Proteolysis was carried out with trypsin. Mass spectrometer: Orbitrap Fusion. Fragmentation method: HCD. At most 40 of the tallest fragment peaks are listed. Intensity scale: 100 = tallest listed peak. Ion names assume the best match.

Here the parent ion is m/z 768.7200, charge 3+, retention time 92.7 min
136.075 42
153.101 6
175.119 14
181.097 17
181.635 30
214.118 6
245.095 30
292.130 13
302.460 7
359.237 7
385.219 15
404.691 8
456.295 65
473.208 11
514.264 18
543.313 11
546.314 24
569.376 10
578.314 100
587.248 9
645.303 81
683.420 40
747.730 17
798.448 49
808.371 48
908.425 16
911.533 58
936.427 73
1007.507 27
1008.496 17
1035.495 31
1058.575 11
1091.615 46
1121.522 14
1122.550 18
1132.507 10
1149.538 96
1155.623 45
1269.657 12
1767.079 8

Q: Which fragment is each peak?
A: 175.119: y1, 359.237: y3, 456.295: y4, 569.376: y5, 683.420: y6, 798.448: y7, 911.533: y8, 1058.575: y9, 1155.623: y10, 578.314: y10 2+, 1269.657: y11, 385.219: b3, 514.264: b4, 645.303: b5, 808.371: b6, 404.691: b6 2+, 936.427: b7, 1035.495: b8, 1149.538: b9, 1091.615: y10-CH4SO, 546.314: y10-CH4SO 2+, 1132.507: b9-NH3, 1007.507: a8, 214.118: int(VN), 245.095: int(PM[Oxidation]), 292.130: int(YQ), 473.208: int(PM[Oxidation]LD), 587.248: int(PM[Oxidation]LDN), 136.075: immonium Y

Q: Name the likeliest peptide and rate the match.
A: RIDEMYQVNPM[Oxidation]LDNLPAIR
Confidence: almost certain

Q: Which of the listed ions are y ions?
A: y1, y3, y4, y5, y6, y7, y8, y9, y10 and y11.